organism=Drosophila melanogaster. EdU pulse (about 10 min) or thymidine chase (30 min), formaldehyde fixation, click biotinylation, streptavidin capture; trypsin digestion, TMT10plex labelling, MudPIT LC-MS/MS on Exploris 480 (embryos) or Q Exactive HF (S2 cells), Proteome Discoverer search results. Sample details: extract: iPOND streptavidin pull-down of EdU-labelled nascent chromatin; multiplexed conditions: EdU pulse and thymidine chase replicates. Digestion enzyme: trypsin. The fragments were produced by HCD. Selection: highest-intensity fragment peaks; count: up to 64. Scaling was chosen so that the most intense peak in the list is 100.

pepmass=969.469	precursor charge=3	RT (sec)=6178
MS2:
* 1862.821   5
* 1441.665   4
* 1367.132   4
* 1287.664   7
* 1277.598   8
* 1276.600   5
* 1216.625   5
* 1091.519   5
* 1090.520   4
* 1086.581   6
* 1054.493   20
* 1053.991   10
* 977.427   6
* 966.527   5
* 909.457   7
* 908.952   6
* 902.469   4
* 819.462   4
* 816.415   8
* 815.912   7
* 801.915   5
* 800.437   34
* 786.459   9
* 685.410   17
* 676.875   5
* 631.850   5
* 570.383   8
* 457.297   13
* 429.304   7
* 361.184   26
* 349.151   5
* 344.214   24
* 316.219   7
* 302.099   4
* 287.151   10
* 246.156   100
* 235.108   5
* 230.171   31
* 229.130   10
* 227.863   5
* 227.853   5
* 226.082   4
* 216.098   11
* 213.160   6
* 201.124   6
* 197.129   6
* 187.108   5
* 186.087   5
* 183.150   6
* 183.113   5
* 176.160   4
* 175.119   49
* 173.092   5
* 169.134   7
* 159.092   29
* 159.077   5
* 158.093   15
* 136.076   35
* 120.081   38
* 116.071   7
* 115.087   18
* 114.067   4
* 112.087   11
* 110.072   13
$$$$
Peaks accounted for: y1 +R = 175.119, y2 +A = 246.156, y3 +D = 361.184, y9 = 977.427, y10 +L = 1090.520, y11 +W = 1276.600, b1 +(tmt)-N = 344.214, b2 +I = 457.297, b3 +L = 570.383, b4 +D = 685.410, b5 +D = 800.437, y1-NH3 = 158.093, y2-NH3 = 229.130, b7-NH3 = 1086.581, a1 = 316.219, a2 = 429.304, internal-TA = 173.092, internal-LS-H2O = 183.113, internal-LS = 201.124, internal-SQ = 216.098, internal-AY = 235.108, internal-ADD = 302.099, imm. R-NH3 = 112.087, imm. F = 120.081, imm. Y = 136.076, imm. W = 159.092, whole tag = 230.171, y10 M+1 = 1091.519, y11 M+1 = 1277.598
Best match: (tmt)-NILDDFREAYYWLSQNTADDAR as its M+1 isotope (65%)